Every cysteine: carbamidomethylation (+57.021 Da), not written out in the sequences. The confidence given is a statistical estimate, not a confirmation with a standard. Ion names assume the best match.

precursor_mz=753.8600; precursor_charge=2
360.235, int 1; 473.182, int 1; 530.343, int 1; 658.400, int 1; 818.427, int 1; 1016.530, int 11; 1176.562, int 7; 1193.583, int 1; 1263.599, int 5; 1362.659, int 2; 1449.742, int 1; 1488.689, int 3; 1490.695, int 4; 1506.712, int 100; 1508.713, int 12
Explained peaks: y3 360.235, y5 530.343, y6 658.400, y7 818.427, y9 1016.530, y10 1176.562, y11 1263.599, y12 1362.659, b5-H2O 473.182, p 1506.712
Proposed sequence: GSVSCPTCQAVGRK
Probability: 0.99
Bonds covered: 8 of 13 | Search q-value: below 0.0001 | Observed mass: 1505.705 Da | Stretches of unproven order: G1-S2, P6-T7, A10-V11, G12-K14

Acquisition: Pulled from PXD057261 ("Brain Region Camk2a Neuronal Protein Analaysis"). Source organism: Mus musculus. Camk2a+ excitatory neurons in mice were labelled in vivo with a cell-type-specific BONCAT tool (mutant PheRS expressed under Camk2a-Cre), brain regions were dissected, and labelled nascent proteins were enriched and analysed by LC-MS. These runs compare cortex from a BONCAT transgenic mouse with a wild-type background control to identify labelled neuronal proteins. Recorded for this sample: extract: BONCAT-labelled protein enrichment (DBCO beads). The peptides come from proteins digested with trypsin. MS/MS acquired on timsTOF Pro.